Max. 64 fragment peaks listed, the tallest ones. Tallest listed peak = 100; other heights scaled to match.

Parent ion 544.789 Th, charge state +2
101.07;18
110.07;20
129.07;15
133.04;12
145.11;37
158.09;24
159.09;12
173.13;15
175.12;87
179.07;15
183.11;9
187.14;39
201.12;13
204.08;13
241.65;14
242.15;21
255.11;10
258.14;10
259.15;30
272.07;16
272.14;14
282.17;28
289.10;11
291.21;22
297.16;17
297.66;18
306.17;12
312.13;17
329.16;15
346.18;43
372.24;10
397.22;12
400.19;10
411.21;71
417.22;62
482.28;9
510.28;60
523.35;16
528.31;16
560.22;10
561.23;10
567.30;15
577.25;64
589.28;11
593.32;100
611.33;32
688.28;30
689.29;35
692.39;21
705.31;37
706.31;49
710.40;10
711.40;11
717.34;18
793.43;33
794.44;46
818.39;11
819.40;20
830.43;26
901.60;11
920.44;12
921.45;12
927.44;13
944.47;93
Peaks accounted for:
ion	m/z
y1 +R	175.12
y4 +NNW	589.28
y5 +Q	717.34
y6 +I	830.43
b1 +[iTRAQ4plex]-N	259.15
b2 +I	372.24
y1-17	158.09
b3-18	482.28
Q immonium	101.07
W immonium	159.09
tag ion	145.11
Call: [iTRAQ4plex]-NIQNNWR
Reliability: 90%
Runners-up: none found
PTMs: an iTRAQ 4-plex tag on the N-terminus
Backbone bonds with an ion: 4 of 6

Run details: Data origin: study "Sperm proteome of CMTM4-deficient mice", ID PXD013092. Species of origin: Mus musculus. Sample conditions: material: sperm; itraq mix: Cmtm4 knockout and wild type. Proteins were digested with trypsin. Instrument of acquisition: Q Exactive.